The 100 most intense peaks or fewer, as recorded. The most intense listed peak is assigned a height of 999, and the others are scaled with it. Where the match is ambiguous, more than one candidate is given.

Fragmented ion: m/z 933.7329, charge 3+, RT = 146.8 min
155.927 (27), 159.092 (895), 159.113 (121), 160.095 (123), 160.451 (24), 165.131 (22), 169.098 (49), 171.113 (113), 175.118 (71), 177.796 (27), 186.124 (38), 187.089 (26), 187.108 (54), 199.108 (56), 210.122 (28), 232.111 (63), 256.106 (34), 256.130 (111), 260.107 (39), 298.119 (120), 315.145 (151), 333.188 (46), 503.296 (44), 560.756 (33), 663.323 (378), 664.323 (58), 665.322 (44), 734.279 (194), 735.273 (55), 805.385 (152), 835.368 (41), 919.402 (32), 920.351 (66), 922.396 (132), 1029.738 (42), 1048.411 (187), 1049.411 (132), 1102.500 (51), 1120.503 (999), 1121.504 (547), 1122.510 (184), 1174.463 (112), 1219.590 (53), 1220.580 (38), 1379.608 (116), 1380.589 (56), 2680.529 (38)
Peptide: (cam)-KSDC(cam)GEWQWSVC(cam)VPTSGDC(cam)GLGTR
Confidence in the match: fair
Competing matches: K(cam)SDC(cam)GEWQWSVC(cam)VPTSGDC(cam)GLGTR, speculative
The site of the modification is ambiguous.
Observed mass: 2798.177 Da
Fragment assignments under the best match: imm. W = 159.092 | SV-CO internal = 159.113 | imm. W isotope = 160.095 | SV-H2O internal = 169.098 | GL internal = 171.113 | y1+ = 175.118 | b1+ = 186.124 | SV internal = 187.108 | PT internal = 199.108 | VC(cam)-CO internal = 232.111 | b2-NH3+ = 256.130 | VC(cam) internal = 260.107 | WQ internal = 315.145 | y3+ = 333.188 | y5+ = 503.296 | y11++ = 560.756 | y6+ = 663.323 | y6+ isotope = 664.323 | y6+ 2nd isotope = 665.322 | b6+ = 734.279 | y8+ = 835.368 | b7+ = 920.351 | y9+ = 922.396 | b8+ = 1048.411 | b8+ isotope = 1049.411 | y11-H2O+ = 1102.500 | y11+ = 1120.503 | y11+ isotope = 1121.504 | y11+ 2nd isotope = 1122.510 | y12+ = 1219.590 | y13+ = 1379.608

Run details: Biological source: Mus musculus. The digest was prepared with trypsin. Recorded with HCD fragmentation (instrument: Q Exactive).